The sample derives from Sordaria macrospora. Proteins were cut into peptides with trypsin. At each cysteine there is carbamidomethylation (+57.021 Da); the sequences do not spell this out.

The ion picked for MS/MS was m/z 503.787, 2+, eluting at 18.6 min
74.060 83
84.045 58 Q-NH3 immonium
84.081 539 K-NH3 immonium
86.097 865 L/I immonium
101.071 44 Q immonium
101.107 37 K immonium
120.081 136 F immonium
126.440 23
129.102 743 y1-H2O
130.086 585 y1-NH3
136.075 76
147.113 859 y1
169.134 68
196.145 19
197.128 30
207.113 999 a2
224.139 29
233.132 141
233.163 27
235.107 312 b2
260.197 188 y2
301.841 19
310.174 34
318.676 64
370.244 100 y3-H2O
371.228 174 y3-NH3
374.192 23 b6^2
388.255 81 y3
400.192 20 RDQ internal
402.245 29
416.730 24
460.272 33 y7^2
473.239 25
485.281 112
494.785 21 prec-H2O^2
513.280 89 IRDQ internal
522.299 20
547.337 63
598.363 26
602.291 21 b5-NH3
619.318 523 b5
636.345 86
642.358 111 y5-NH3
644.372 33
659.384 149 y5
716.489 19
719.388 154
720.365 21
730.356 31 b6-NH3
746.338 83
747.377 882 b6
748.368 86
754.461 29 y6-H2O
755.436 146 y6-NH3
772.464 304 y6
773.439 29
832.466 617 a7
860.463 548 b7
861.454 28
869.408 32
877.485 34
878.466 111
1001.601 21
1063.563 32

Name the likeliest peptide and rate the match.
SFIRDQLK, probability 0.99